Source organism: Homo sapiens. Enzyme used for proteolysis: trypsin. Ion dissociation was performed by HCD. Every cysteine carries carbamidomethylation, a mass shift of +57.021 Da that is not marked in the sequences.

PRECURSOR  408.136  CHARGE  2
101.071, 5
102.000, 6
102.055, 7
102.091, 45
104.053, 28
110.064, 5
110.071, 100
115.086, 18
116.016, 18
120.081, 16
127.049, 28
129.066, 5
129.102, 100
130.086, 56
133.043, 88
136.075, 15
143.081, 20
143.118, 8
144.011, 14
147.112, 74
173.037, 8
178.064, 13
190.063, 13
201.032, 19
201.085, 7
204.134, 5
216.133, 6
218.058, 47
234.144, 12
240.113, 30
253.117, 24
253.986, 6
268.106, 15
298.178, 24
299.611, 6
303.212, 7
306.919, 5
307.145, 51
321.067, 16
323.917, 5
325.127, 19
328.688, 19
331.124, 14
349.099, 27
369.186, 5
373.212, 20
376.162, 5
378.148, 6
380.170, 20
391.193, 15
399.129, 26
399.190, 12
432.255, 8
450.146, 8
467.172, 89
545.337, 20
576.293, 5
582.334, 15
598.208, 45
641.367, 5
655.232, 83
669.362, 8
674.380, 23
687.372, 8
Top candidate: CGMCCK (95%)
Mods: only the fixed ones | Monoisotopic mass: 814.2594 Da | Explained intensity: 51% | Protein match: Hepcidin (HAMP, P81172) | Protein positions: 78-83 | Observed mass: 814.257 Da | Order taken from the database: none
Fragment ions: y1-18 (129.102), y3 (467.172), a1 (133.043), y5 (655.232), y1 (147.112), y1-17 (130.086), y2 (307.145), b2 (218.058), y4 (598.208), M immonium (104.053), b3 (349.099), parent-18^2+ (399.129), int. CC (321.067), a2 (190.063), y3-17 (450.146), y4^2+ (299.611)